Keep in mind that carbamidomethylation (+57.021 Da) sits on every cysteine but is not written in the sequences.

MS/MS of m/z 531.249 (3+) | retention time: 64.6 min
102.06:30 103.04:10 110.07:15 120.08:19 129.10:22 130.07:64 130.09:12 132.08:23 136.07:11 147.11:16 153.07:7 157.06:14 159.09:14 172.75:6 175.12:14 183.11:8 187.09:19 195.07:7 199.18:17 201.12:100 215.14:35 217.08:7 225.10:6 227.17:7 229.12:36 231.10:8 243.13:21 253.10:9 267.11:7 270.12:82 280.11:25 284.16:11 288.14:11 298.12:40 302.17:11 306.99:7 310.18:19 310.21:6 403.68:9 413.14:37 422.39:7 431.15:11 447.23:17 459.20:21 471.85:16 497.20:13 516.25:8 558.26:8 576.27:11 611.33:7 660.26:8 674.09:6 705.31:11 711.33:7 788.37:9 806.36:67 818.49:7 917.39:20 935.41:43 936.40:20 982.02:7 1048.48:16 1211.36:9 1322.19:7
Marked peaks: 147.11 -> y1+ +K, 310.18 -> y2+ +Y, 447.23 -> y3+ +H, 576.27 -> y4+ +E, 705.31 -> y5+ +E, 806.36 -> y6+ +T, 403.68 -> y6++, 935.41 -> y7+ +E, 1048.48 -> y8+ +L, 431.15 -> b3+ +EWD, 129.10 -> y1-H2O+, 130.09 -> y1-NH3+, 558.26 -> y4-H2O+, 788.37 -> y6-H2O+, 917.39 -> y7-H2O+, 459.20 -> y7-H2O++, 298.12 -> b2-H2O+, 413.14 -> b3-H2O+, 102.06 -> a1+, 288.14 -> a2+, 497.20 -> internal TEEH, 110.07 -> immonium H, 136.07 -> immonium Y, 159.09 -> immonium W
Candidate: EWDILETEEHYK
Chance of being right: 99%
Molecular formula: C72H102N16O25
Intensity explained: 41%
Cleavages seen: 9 of 11
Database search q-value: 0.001
From protein: Major facilitator superfamily domain-containing protein 8 (MFSD8, Q8NHS3)
Protein's organism: Homo sapiens
Precursor neutral mass: 1590.725 Da
Residues whose order the peaks leave open: E1-D3

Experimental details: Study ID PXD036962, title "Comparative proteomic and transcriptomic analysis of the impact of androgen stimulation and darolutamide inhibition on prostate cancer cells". Sample origin: Homo sapiens. Sample conditions: strain: VCaP; material: prostate cancer cell line. The digestion used trypsin. The instrument was Q Exactive Plus, and the fragmentation method was HCD.